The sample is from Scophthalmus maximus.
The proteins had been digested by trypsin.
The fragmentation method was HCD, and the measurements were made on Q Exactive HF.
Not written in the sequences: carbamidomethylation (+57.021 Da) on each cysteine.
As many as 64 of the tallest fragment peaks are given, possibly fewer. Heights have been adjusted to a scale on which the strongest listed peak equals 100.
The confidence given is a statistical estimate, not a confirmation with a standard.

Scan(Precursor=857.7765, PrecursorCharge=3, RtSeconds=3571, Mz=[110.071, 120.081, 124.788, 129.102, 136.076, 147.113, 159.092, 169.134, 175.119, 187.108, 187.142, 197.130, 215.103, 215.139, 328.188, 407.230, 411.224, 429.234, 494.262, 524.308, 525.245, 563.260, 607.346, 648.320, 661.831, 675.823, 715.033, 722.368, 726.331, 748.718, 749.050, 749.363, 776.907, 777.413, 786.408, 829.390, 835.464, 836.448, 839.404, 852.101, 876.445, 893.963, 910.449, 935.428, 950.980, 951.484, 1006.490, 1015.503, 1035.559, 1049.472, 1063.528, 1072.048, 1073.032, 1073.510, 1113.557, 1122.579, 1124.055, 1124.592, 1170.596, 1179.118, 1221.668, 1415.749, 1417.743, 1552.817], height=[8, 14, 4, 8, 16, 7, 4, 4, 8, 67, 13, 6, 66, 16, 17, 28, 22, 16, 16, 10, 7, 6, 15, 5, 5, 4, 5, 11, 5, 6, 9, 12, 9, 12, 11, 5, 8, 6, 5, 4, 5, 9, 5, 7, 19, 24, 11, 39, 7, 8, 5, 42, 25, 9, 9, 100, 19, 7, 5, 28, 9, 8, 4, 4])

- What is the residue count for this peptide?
  The peptide is 23 residues long.

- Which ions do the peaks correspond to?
  1122.579 is y20++ | 187.108 is a2 | 215.103 is b2 | 1072.048 is y19++ | 1015.503 is y18++ | 407.230 is y3 | 1179.118 is y21++ | 951.484 is y17++ isotope | 411.224 is b4-H2O | 950.980 is y17++ | 328.188 is b3 | 429.234 is b4 | 494.262 is y4 | 136.076 is Imm-Y | 215.139 is IT internal | 607.346 is y5 | 777.413 is y14++ isotope | 786.408 is y21+++ | 1006.490 is y18-H2O++ | 722.368 is y6 | 524.308 is b5-H2O | 749.050 is y20+++ isotope | 776.907 is y14++ | 1221.668 is y11 | 1113.557 is y20-H2O++ | 893.963 is y16++ | 1415.749 is y13 | 835.464 is y7 | 110.071 is Imm-H | 129.102 is y1-H2O | 147.113 is y1 | 1035.559 is y9 | 197.130 is IT-H2O internal | 748.718 is y20+++ | 839.404 is b8-NH3 | 1063.528 is y19-NH3++ | 1170.596 is y21-NH3++ | 1552.817 is y14 | 852.101 is parent-NH3+++ | 675.823 is b12++

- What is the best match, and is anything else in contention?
  DVITLENAYHGHVSSLIDISPYK (99%)